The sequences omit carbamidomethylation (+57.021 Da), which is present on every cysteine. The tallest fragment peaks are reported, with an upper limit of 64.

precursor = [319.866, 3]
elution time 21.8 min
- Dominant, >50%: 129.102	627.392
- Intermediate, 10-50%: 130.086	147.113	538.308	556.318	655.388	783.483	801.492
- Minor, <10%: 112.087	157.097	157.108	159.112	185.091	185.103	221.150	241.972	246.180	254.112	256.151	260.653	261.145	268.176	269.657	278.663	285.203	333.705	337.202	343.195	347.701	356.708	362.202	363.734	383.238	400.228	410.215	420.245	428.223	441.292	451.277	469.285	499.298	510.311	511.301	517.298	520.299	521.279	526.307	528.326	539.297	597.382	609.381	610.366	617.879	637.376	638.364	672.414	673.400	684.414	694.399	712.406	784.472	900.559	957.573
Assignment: GVKRPSSVK
Estimated confidence: high
Lower-ranked matches: none
Modifications: none; Calculated monoisotopic mass: 956.5767 Da; Bond coverage: 7 of 8; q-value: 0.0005; From protein: Heterogeneous nuclear ribonucleoprotein L (HNRNPL, P14866); Position in protein: 525-533; Species: Homo sapiens; Order not fixed by the main ion series: none
Peak annotations: 147.113: y1, 246.180: y2, 420.245: y4, 517.298: y5, 673.400: y6, 337.202: y6(2+), 801.492: y7, 900.559: y8, 157.097: b2, 441.292: b4, 221.150: b4(2+), 712.406: b7, 356.708: b7(2+), 130.086: y1-NH3, 655.388: y6-H2O, 783.483: y7-H2O, 784.472: y7-NH3, 694.399: b7-H2O, 347.701: b7-H2O(2+), 129.102: a2, 684.414: a7, 185.091: int(PS), 285.203: int(KR), 428.223: int(RPSS), 469.285: int(KRPS), 112.087: imm(R-NH3)

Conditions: Taxon: Homo sapiens. Enzyme: none (no digestion step). The mass spectrometer used for acquisition was Orbitrap Fusion Lumos.